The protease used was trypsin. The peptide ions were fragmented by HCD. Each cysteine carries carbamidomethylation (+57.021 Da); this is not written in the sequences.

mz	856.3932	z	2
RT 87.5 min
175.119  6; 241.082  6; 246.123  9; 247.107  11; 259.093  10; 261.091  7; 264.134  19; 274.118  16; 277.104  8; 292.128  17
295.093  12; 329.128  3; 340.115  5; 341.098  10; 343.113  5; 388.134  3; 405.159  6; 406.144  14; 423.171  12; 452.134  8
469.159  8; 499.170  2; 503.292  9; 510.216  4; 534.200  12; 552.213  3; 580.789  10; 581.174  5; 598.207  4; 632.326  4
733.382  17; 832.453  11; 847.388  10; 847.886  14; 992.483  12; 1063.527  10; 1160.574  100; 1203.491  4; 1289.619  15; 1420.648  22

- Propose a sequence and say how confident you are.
  QYMEPACVTENTLR
ID confidence: 0.99

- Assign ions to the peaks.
  1160.574 [y10]; 1420.648 [y12]; 264.134 [a2]; 733.382 [y6]; 292.128 [b2]; 274.118 [b2-18]; 1289.619 [y11]; 406.144 [b3-17]; 847.886 [precursor-17^2]; 534.200 [b4-18]; 992.483 [y8]; 423.171 [b3]; 832.453 [y7]; 1063.527 [y9]; 580.789 [y10^2]; 847.388 [precursor-18^2]; 503.292 [y4]; 261.091 [internal ME]; 175.119 [y1]; 405.159 [b3-18]; 632.326 [y5]; 552.213 [b4]; 329.128 [internal PAC]

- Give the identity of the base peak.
  The annotation at m/z 1160.574 is y10, which stands for the last 10 residues (PACVTENTLR), charge 1+.

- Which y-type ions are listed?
  y1, y4, y5, y6, y7, y8, y9, y10, y11 and y12.

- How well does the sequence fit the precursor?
  The error is +0.8 ppm relative to the theoretical m/z of 856.3925.